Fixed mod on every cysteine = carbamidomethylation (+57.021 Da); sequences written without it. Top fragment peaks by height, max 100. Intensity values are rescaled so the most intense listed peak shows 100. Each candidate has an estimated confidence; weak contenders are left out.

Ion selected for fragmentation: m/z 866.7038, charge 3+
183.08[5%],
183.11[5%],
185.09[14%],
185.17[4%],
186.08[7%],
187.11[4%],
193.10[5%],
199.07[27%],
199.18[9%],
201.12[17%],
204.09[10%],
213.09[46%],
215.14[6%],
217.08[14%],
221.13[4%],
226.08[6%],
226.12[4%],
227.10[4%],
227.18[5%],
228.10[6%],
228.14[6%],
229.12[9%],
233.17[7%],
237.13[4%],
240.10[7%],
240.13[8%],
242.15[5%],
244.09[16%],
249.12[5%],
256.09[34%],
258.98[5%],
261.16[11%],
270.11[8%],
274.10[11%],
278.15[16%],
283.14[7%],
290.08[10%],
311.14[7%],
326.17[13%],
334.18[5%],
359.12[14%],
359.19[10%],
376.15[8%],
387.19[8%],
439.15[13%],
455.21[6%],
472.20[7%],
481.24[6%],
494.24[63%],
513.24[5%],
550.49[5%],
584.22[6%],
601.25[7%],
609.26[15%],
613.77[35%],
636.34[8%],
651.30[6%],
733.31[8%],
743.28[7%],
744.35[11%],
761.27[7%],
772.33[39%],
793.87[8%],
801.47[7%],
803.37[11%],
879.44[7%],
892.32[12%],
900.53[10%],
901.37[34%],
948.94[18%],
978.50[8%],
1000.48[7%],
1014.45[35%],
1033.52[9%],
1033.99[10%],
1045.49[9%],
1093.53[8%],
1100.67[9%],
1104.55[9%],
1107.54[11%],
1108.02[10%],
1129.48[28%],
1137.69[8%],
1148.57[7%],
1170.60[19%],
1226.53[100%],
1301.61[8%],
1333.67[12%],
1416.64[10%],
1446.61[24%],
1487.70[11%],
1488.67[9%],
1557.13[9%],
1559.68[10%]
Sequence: NEDLECMFLGYPDLEYDGFDR
Chance of being right: 99%
Lower-ranked matches: none found
Chemical formula: C114H160N26O40S2
Calculated mass: 2597.0727 Da
Matched intensity: 42%
Cleavages seen: 14 of 20
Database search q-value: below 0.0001
Measured neutral mass: 2597.090 Da
Stretches of unproven order: N1-E2, F8-L9, G10-Y11, G18-R21
Fragment matches:
- y4, 494.24
- y5, 609.26
- y6, 772.33
- y7, 901.37
- y8, 1014.45
- y9, 1129.48
- y10, 1226.53
- y10 2+, 613.77
- y12, 1446.61
- b2, 244.09
- b3, 359.12
- b4, 472.20
- b5, 601.25
- b6, 761.27
- b7, 892.32
- b2-H2O, 226.08
- b5-NH3, 584.22
- internal PDL, 326.17
- internal LGY, 334.18
- internal YPD, 376.15
- internal CMF, 439.15
- internal PDLE, 455.21
- internal FLGY, 481.24

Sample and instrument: Protein cleavage by trypsin. The fragmentation method was HCD.